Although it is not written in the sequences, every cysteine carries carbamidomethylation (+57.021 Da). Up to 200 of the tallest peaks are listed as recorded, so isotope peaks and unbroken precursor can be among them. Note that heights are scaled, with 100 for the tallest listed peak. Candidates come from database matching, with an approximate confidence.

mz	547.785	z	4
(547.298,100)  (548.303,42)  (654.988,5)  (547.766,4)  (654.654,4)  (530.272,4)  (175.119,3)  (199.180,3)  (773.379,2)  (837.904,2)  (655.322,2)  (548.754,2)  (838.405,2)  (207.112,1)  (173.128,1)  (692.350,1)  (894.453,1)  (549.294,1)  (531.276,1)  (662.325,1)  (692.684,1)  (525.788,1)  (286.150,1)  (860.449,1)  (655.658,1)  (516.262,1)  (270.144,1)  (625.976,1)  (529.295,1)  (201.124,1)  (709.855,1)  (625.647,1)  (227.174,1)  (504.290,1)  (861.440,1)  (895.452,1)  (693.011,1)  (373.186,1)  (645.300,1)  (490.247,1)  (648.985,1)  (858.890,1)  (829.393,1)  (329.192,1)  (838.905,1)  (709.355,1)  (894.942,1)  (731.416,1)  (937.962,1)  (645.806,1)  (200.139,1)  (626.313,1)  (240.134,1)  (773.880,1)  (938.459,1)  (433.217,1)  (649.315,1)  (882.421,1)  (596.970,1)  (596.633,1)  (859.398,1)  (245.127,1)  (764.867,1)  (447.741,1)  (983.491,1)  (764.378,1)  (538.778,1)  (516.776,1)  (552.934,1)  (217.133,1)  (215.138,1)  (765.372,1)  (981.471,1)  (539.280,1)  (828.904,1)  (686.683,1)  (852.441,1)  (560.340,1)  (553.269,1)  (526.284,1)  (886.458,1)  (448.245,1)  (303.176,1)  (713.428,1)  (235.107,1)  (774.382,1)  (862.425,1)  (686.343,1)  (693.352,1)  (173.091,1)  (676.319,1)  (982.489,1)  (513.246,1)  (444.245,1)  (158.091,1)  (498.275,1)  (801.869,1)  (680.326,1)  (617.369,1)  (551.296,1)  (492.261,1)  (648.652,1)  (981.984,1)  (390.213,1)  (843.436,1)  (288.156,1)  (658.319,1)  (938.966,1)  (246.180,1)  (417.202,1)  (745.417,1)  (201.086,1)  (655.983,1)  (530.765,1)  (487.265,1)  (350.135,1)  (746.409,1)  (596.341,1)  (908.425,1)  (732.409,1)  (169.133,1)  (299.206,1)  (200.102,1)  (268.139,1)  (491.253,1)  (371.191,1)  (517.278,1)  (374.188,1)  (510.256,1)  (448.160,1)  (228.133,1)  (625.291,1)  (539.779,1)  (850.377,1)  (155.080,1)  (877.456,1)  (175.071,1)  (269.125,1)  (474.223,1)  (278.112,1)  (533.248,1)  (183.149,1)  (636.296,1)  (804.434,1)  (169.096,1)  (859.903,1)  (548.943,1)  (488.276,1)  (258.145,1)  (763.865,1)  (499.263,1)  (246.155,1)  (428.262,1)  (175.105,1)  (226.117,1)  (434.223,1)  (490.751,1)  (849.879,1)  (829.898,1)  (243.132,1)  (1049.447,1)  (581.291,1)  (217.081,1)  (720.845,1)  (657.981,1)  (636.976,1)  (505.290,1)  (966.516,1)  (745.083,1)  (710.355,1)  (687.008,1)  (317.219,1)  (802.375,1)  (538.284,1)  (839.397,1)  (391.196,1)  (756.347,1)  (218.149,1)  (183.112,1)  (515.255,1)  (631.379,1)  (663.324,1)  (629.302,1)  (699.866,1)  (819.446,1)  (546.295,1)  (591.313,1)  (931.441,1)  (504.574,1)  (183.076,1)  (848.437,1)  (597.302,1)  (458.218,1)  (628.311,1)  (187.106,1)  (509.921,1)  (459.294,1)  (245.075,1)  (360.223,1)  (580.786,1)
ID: ILSSIEQKEESRGNEQNVK, 99%
Chemical formula: C90H154N28O35 | Monoisotopic mass: 2187.1131 Da | Bond coverage: 13 of 18 | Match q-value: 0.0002 | Neutral mass: 2187.111 Da | Order not shown by the fragments: S11-E15, V18-K19
Ion assignments: 199.180 = a2; 227.174 = b2; 246.180 = y2; 270.144 = int LSS-H2O; 288.156 = int LSS; 360.223 = y3; 371.191 = int IEQ; 488.276 = y4; 516.262 = y9++; 580.786 = y10++; 581.291 = y10++ isotope; 596.633 = y15+++; 596.970 = y15+++ isotope; 597.302 = y15+++ 2nd isotope; 625.647 = y16+++; 625.976 = y16+++ isotope; 626.313 = y16+++ 2nd isotope; 636.296 = y11-H2O++; 645.300 = y11++; 645.806 = y11++ isotope; 654.654 = y17+++; 654.988 = y17+++ isotope; 655.322 = y17+++ 2nd isotope; 655.658 = y17+++ 3rd isotope; 692.350 = y18+++; 692.684 = y18+++ isotope; 709.355 = y12++; 709.855 = y12++ isotope; 710.355 = y12++ 2nd isotope; 764.378 = y13-H2O++; 764.867 = y13-NH3++; 765.372 = y13-NH3++ isotope; 773.379 = y13++; 773.880 = y13++ isotope; 774.382 = y13++ 2nd isotope; 828.904 = y14-H2O++; 829.393 = y14-NH3++; 829.898 = y14-NH3++ isotope; 837.904 = y14++; 838.405 = y14++ isotope; 838.905 = y14++ 2nd isotope; 894.453 = y15++; 937.962 = y16++; 938.459 = y16++ isotope; 938.966 = y16++ 2nd isotope; 981.471 = y17++

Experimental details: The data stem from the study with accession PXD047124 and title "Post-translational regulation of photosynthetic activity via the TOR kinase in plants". The sample was obtained from Nicotiana benthamiana. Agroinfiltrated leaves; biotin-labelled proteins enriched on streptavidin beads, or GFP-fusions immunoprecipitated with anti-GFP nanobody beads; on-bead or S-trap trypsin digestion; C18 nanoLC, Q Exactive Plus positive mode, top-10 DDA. Sample details: material: leaf. The protease here was trypsin. Fragmentation was done with HCD.